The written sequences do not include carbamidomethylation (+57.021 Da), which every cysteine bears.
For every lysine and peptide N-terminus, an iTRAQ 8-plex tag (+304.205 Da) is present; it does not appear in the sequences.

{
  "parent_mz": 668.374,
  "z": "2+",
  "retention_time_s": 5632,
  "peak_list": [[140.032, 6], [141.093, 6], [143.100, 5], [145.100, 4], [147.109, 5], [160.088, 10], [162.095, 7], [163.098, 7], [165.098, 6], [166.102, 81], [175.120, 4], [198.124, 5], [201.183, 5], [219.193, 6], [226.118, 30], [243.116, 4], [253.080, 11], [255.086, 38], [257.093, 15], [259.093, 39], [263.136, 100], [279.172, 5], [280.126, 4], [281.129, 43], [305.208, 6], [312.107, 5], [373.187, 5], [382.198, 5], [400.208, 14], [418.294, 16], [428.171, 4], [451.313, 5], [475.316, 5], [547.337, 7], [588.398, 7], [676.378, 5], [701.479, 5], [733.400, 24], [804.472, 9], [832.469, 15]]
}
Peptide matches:
* IEEGVPQFL [80%]
Peak annotations:
  279.172 y2
  418.294 b1
  547.337 b2
  676.378 b3
  733.400 b4
  804.472 a5
  832.469 b5

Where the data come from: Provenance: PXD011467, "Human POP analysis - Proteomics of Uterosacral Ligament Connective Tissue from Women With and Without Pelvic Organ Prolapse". Sample organism: Homo sapiens. Experimental condition: material: uterosacral ligament connective tissue. The digesting enzyme was trypsin. Acquisition instrument: Q Exactive.